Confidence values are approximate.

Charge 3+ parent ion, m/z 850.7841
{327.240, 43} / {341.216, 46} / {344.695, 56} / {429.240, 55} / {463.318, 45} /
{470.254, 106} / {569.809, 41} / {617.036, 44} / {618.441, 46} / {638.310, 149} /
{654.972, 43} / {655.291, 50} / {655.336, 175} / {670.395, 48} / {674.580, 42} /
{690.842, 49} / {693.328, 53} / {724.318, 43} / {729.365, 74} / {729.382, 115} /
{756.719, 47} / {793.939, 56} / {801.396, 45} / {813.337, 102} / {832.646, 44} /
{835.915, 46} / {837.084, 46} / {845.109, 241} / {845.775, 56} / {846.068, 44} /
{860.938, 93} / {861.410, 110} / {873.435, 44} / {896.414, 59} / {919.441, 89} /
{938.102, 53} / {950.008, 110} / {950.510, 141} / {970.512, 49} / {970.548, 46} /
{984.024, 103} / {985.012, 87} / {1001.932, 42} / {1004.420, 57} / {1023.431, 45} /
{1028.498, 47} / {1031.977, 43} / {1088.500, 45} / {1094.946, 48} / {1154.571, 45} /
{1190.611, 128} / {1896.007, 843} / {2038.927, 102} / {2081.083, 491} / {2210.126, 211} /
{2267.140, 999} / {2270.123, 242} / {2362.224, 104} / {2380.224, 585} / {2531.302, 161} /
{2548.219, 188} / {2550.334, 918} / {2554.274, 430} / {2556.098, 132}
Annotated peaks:
| m/z | ion |
|---|---|
| 341.22 | b4 |
| 429.24 | y7++ |
| 470.25 | b5 |
| 638.31 | b7-NH3 |
| 655.34 | b7 |
| 729.38 | y6 |
| 845.11 | p-NH3+++ |
| 970.55 | y8 |
| 984.02 | y17++ |
| 1190.61 | y21++ |
| 1896.01 | y16 |
| 2081.08 | y18 |
| 2210.13 | y19 |
| 2267.14 | y20 |
| 2362.22 | y21-H2O |
| 2380.22 | y21 |
| 2550.33 | p |
Top candidate: AVLGENAPVDSWDLILKPENLEK (0.90)
Theoretical neutral mass: 2549.3377 Da; Error: -2.8 ppm; Protein: Putrescine-binding periplasmic protein PotF (potF, P31133); Precursor neutral mass: 2549.330 Da; Residues the ladder does not order: A1-V2, P8-I15, P18-K23

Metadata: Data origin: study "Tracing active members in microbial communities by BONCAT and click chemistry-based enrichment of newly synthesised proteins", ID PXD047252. The study's record names Saccharomyces cerevisiae and Escherichia coli str. K-12 substr. W3110. Sample details: extract: newly synthesised protein eluate (amino acid-blocked streptavidin beads). Cleavage enzyme: trypsin. Tandem mass spectra were obtained on Bruker Daltonics timsTOF series.